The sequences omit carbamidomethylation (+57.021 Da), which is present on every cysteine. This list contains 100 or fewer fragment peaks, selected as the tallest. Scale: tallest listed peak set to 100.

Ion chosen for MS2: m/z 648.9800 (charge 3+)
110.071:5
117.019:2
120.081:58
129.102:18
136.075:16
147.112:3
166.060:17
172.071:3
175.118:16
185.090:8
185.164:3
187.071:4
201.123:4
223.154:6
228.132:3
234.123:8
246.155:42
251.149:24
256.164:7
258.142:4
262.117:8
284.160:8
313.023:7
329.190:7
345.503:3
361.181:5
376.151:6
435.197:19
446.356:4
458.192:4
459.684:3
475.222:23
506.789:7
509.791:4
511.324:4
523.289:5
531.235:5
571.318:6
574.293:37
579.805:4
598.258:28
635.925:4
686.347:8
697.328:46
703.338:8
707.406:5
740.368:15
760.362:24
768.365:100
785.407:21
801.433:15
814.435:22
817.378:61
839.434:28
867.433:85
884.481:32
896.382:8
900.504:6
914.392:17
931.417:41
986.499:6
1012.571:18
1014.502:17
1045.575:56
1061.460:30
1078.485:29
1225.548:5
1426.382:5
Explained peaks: 175.118 [y1+ +R]; 246.155 [y2+ +A]; 361.181 [y3+ +D]; 475.222 [y4+ +N]; 574.293 [y5+ +V]; 703.338 [y6+ +E]; 760.362 [y7+ +G]; 817.378 [y8+ +G]; 931.417 [y9+ +N]; 1078.485 [y10+ +F]; 435.197 [b3+ +RYD]; 598.258 [b4+ +Y]; 697.328 [b5+ +V]; 768.365 [b6+ +A]; 867.433 [b7+ +V]; 1014.502 [b8+ +F]; 914.392 [y9-NH3+]; 1061.460 [y10-NH3+]; 531.235 [y10-NH3++]; 740.368 [a6+]; 839.434 [a7+]; 172.071 [internal NG]; 187.071 [internal GE]; 234.123 [internal FN-CO]; 262.117 [internal FN]; 120.081 [F immonium]; 136.075 [Y immonium]
Peptide call: RYDYVAVFNGGEVNDAR
Estimated confidence: very likely, 90%
Next best: -
Mods: none
Formula: C85H125N25O28
Calculated mass: 1943.9126 Da
Error: +2.9 ppm
Taxon: Homo sapiens
Observed mass: 1943.918 Da
Residues whose order the peaks leave open: R1-D3

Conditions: Species: Homo sapiens. Fragmentation mode: HCD.